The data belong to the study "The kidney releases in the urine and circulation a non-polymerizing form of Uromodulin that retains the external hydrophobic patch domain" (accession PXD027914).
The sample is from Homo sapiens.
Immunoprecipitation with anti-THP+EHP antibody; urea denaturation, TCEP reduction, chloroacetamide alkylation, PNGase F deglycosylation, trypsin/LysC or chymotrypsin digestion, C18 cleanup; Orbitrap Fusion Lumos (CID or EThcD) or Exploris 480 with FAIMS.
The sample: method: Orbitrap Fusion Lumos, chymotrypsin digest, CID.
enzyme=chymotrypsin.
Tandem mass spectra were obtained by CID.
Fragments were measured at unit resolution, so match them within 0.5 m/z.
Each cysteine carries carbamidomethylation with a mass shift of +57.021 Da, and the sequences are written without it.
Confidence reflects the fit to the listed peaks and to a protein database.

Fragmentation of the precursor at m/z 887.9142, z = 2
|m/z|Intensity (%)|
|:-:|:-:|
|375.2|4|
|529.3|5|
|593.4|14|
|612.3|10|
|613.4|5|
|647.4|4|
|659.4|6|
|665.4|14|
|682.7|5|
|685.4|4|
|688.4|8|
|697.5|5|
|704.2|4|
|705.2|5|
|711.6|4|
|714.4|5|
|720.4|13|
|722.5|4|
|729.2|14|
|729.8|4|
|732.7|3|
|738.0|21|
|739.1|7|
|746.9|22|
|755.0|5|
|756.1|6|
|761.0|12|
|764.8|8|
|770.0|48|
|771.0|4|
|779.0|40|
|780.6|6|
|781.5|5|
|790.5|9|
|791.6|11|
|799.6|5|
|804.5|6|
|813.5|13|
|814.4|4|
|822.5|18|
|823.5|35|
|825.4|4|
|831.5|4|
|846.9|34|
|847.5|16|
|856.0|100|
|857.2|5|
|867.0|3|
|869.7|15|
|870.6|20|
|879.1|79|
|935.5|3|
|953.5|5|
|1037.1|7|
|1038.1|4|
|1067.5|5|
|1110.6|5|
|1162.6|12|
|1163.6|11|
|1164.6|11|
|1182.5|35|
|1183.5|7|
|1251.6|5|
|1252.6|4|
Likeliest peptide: EHRLECGANDM(ox)KVSL
Confidence: 0.99
PTMs: oxidation on M11
Formula: C71H119N23O26S2
Calculated mass: 1773.8138 Da
Precursor mass error: +0.0 ppm
Cleavages seen: 8 of 14
Fragment matches: y5 = 593.4 | y7 = 822.5 | y10 = 1110.6 | y13++ = 755.0 | y14++ = 823.5 | b5 = 665.4 | b6 = 825.4 | b8 = 953.5 | b9 = 1067.5 | b10 = 1182.5 | b13++ = 779.0 | y7-H2O = 804.5 | b5-H2O = 647.4 | b8-H2O = 935.5 | parent-H2O++ = 879.1 | b10 iso1 = 1183.5